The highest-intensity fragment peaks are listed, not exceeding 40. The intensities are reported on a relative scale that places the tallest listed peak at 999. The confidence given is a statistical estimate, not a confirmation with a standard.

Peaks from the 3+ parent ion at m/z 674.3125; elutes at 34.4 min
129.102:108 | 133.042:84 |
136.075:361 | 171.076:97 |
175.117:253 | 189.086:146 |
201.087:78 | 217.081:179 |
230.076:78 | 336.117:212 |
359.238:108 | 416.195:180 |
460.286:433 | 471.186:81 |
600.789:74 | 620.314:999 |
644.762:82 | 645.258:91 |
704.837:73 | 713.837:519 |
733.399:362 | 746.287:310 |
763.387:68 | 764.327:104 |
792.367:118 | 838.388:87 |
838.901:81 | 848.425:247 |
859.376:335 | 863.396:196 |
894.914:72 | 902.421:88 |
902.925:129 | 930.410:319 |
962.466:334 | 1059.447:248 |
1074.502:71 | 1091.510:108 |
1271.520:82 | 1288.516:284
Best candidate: TDEDREIAENDLC[Carbamidomethyl]TAIR, 99%
PTMs: carbamidomethylation on C13
Molecular formula: C80H133N25O34S
Theoretical neutral mass: 2019.9167 Da
Bond coverage: 11 of 16
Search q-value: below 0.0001
Protein's organism: Caenorhabditis elegans
Neutral mass: 2019.916 Da
Fragment assignments:
133.04  immonium C(cam)
175.12  y1
189.09  a2
201.09  internal-AE
217.08  b2
230.08  internal-ND
359.24  y3
460.29  y4
620.31  y5
644.76  b11(2+)
645.26  b11(2+) iso1
733.40  y6
746.29  b6
848.43  y7
859.38  b7
902.42  a8
902.93  y15(2+)
930.41  b8
962.47  y8
1059.45  b9
1091.51  y9
1288.52  b11

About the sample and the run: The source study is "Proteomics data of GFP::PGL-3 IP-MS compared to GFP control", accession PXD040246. Origin (species): Caenorhabditis elegans. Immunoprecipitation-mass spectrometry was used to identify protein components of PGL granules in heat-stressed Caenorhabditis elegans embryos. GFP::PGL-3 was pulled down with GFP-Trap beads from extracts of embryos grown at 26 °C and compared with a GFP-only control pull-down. The peptides result from digestion with trypsin. The instrument was Orbitrap Exploris 480, and the fragmentation method was HCD.